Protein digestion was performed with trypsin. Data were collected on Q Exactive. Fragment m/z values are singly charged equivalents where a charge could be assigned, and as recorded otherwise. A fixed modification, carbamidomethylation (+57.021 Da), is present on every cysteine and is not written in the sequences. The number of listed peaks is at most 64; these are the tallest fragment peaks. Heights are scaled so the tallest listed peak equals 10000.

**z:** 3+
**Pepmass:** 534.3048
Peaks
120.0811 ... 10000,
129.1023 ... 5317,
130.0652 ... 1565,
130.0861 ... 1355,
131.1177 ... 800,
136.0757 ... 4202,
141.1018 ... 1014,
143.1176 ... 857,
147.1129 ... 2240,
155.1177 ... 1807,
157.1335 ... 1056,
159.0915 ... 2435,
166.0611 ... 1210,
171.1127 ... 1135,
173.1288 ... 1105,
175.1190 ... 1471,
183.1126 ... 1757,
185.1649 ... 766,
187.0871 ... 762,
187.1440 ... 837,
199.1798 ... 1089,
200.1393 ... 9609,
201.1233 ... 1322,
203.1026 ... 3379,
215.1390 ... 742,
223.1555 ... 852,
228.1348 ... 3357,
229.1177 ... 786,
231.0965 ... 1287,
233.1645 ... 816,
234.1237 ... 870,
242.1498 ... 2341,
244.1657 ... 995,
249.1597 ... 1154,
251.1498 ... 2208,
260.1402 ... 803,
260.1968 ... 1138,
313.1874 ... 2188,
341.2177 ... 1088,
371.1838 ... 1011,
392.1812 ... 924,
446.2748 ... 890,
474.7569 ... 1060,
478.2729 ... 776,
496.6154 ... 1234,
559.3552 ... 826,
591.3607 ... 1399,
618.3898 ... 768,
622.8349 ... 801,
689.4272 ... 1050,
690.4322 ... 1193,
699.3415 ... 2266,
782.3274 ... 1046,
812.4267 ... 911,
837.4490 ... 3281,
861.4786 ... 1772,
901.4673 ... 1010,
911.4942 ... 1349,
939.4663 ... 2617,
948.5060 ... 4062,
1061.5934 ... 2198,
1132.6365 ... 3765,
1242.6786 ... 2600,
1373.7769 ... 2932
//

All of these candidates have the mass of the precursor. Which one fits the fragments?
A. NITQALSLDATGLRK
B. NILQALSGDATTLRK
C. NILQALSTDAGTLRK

B, i.e. NILQALSGDATTLRK. How many b and y ions match? 3 for A, 11 for B and 9 for C.

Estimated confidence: near certain
Matched peaks: y1-H2O 129.1023, y1-NH3 130.0861, y1 147.1129, a2 200.1393, b2 228.1348, internal LQA 313.1874, b3 341.2177, y9 2+ 474.7569, y5 618.3898, y6 689.4272, y8 861.4786, y9 948.5060, y10 1061.5934, y11 1132.6365, y12-H2O 1242.6786, y13 1373.7769